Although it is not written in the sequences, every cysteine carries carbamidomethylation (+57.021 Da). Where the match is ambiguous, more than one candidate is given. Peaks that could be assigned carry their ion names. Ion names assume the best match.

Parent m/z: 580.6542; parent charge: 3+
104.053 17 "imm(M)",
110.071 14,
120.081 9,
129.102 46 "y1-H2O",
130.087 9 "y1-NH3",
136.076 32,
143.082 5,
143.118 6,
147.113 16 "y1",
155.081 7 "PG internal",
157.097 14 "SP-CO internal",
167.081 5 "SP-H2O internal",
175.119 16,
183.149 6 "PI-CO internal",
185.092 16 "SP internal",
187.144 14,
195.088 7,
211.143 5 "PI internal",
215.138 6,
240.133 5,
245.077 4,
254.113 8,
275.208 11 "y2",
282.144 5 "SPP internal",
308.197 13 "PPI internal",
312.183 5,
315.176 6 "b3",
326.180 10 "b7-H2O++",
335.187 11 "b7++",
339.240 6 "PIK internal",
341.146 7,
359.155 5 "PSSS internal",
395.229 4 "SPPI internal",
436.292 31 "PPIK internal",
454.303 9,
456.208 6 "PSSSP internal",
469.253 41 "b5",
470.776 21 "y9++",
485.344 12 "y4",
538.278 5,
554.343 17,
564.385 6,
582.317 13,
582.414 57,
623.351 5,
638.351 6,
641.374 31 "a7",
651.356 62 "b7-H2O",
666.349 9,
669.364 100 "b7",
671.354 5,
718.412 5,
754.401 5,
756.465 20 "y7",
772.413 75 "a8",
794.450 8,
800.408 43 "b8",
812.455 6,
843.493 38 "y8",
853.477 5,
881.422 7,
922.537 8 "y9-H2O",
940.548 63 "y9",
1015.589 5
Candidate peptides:
  RASPGLSMPSSSPPIKK, high
Molecular formula: C75H130N22O23S | Calculated monoisotopic mass: 1738.9400 Da | Precursor error: +0.4 ppm | Observed mass: 1738.941 Da

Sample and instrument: Recorded for this sample: run type: standard. Fragmentation was done with HCD. Sample: chemically synthesised peptides.